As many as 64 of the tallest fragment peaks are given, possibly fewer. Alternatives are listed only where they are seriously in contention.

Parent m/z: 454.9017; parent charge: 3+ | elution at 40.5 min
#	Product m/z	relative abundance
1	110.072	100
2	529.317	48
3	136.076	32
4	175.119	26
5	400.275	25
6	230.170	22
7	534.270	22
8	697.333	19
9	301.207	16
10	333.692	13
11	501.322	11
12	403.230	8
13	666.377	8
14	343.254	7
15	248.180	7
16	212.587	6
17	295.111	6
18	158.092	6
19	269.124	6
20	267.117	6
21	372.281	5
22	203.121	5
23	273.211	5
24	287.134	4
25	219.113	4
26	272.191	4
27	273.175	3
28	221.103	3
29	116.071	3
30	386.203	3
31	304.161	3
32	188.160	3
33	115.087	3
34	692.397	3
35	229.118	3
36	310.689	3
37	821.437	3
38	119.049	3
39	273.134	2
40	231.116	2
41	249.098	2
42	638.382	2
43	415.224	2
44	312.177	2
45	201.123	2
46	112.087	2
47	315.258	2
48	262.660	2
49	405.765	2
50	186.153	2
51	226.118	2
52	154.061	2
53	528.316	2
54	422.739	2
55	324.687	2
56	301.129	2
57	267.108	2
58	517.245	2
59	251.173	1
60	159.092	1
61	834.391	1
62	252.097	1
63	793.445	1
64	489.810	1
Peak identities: {"175.119": "y1", "304.161": "y2", "403.230": "y3", "534.270": "y4", "697.333": "y5", "834.391": "y6", "301.207": "b1", "400.275": "b2", "529.317": "b3", "666.377": "b4", "333.692": "b4++", "415.224": "b5++", "158.092": "y1-NH3", "287.134": "y2-NH3", "386.203": "y3-NH3", "517.245": "y4-NH3", "324.687": "b4-H2O++", "273.211": "a1", "372.281": "a2", "501.322": "a3", "638.382": "a4", "201.123": "internal VE-CO", "203.121": "internal MV-CO", "229.118": "internal VE", "231.116": "internal MV", "249.098": "internal EH-H2O", "267.108": "internal EH", "267.117": "internal YM-CO", "273.134": "internal HY-CO", "295.111": "internal YM", "301.129": "internal HY", "110.072": "Imm-H", "112.087": "Imm-R-NH3", "136.076": "Imm-Y", "230.170": "whole tag"}
Candidate: (tmt)-AVEHYMVER
P(correct): 99%
Also possible: none in contention
Formula: C57[13C]4H96N15[15N]O17S
Error: -9.7 ppm
Backbone bonds with an ion: 8 of 8
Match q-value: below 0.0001
Order taken from the database: none

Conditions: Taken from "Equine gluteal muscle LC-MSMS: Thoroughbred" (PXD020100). This one is from Equus caballus. Sample conditions: strain: Thoroughbred; material: gluteus medius muscle; mixed groups: 5 RER-susceptible and 5 control horses in one TMT11 multiplex. Digest: trypsin. Instrument of acquisition: Q Exactive HF.